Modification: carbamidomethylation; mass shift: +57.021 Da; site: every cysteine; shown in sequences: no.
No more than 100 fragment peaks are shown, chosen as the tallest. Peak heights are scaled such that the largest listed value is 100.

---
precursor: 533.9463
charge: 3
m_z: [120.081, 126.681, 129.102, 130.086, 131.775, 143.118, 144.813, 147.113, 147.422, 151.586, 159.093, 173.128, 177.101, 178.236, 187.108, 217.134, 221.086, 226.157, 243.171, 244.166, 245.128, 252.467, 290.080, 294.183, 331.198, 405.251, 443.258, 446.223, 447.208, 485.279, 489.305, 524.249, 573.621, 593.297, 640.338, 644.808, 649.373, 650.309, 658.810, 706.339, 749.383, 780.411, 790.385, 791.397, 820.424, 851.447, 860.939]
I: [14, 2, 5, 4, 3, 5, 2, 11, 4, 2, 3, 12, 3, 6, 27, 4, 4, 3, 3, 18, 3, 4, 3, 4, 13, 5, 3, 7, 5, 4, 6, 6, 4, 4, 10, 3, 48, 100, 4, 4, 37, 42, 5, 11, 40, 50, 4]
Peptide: KYLPFMAVGFDSPK
ID confidence: 99%
Modified residues: none | Theoretical neutral mass: 1598.8167 Da | Explained intensity: 74% | Cleavages seen: 10 of 13 | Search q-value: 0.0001 | Residues whose order the peaks leave open: K1-L3, P4-F5
Peak annotations: 120.081: Imm-F, 129.102: y1-H2O, 130.086: y1-NH3, 147.113: y1, 217.134: PF-CO internal, 226.157: y2-H2O, 244.166: y2, 245.128: PF internal, 331.198: y3, 405.251: b3, 446.223: y4, 447.208: PFMA internal, 485.279: b4-NH3, 593.297: y5, 649.373: b5, 650.309: y6, 749.383: y7, 780.411: b6, 820.424: y8, 851.447: b7

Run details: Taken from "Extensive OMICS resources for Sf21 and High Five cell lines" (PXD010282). The study covers Spodoptera frugiperda and Trichoplusia ni. Conditions of this sample: strain: High Five; material: cells; extract: tryptic peptides, high pH reversed-phase prefractionated; method: MaxQuant Andromeda peak list, HCD FTMS. The proteins underwent trypsin digestion. The peak lists were processed by MaxQuant, which moves fragments of known charge to their 1+ m/z.